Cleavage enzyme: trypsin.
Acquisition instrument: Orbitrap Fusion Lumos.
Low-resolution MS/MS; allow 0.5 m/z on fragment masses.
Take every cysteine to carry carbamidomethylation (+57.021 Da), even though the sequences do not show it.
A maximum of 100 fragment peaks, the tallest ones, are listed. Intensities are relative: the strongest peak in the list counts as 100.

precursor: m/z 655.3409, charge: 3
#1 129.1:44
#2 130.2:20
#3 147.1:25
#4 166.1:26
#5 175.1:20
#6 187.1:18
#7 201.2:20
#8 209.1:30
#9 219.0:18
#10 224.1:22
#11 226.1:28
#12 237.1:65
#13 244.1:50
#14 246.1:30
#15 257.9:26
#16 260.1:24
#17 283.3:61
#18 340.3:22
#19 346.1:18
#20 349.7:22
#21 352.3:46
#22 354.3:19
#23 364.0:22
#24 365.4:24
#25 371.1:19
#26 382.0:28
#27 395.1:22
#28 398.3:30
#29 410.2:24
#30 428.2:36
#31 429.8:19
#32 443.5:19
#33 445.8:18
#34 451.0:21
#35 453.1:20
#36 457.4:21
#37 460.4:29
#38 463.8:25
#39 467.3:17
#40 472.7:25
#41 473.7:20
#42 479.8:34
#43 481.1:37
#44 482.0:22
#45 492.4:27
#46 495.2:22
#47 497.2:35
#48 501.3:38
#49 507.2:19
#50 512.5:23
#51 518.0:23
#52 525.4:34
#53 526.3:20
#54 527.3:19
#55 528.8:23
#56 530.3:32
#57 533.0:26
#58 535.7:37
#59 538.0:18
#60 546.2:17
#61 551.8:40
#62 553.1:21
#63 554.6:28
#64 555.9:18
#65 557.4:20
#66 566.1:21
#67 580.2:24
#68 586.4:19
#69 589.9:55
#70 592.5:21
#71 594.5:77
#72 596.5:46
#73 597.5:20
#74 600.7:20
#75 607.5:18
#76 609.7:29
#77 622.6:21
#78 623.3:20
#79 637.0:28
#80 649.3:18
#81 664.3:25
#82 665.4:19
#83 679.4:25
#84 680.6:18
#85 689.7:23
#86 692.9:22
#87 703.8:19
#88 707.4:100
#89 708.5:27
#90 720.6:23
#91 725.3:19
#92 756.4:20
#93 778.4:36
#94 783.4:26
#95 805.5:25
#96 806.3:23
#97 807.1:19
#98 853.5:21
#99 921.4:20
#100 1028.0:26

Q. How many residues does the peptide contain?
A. It contains 18 residues.

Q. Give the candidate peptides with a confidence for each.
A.
- VHDELPSPGKVPLS[Phospho]PSPK [very likely, 90%]
- VHDELPSPGKVPLSPS[Phospho]PK [long shot, 10%]
The fragments leave the site open.

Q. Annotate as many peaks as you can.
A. 147.1 y1 | 244.1 y2 | 428.2 y4 | 805.5 y7 | 237.1 b2 | 352.3 b3 | 481.1 b4 | 778.4 b7 | 129.1 y1-18 | 410.2 y4-18 | 497.2 y5-98 | 707.4 y7-98 | 209.1 a2